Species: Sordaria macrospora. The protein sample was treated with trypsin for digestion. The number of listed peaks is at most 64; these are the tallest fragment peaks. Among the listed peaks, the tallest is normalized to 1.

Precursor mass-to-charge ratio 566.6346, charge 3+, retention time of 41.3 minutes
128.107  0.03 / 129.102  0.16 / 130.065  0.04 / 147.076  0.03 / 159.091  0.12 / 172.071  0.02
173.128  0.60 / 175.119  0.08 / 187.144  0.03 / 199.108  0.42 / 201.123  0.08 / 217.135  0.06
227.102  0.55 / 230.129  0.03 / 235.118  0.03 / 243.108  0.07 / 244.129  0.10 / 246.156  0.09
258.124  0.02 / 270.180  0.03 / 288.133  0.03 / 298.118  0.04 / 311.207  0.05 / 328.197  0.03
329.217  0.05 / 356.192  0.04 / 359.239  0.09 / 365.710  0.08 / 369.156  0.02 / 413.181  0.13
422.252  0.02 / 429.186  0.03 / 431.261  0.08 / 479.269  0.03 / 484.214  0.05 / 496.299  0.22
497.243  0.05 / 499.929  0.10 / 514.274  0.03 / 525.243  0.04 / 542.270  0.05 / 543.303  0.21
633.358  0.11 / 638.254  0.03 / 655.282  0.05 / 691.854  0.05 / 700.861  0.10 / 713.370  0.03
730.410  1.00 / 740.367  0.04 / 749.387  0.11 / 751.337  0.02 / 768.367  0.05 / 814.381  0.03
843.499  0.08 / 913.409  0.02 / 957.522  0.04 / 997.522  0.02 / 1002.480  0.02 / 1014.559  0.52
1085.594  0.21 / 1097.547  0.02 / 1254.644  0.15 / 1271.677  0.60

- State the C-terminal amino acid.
  Arginine (R).

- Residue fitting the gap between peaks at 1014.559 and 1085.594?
  With a residue mass of 71.037, alanine (A) matches the gap of 71.035.

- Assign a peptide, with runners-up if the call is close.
  SIPEWAGNLPHHIAR 99%

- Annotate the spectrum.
  730.410 is y6, 173.128 is a2, 1271.677 is y11, 227.102 is internal-PE, 1014.559 is y9, 199.108 is internal-PE-CO, 496.299 is y4, 1085.594 is y10, 543.303 is y10++, 1254.644 is y11-NH3, 413.181 is internal-PEW, 159.091 is Imm-W, 749.387 is y13++, 633.358 is y5, 700.861 is y12++, 499.929 is y13+++, 359.239 is y3, 246.156 is y2, 201.123 is b2, 175.119 is y1, 843.499 is y7, 365.710 is y6++, 243.108 is internal-AGN, 691.854 is y12-H2O++, 655.282 is internal-PEWAGN, 356.192 is internal-AGNL, 429.186 is internal-WAGN, 235.118 is internal-PH, 230.129 is internal-WA-CO, 270.180 is a3, 479.269 is y8++, 258.124 is internal-WA, 172.071 is internal-GN, 422.252 is y7++, 997.522 is y9-NH3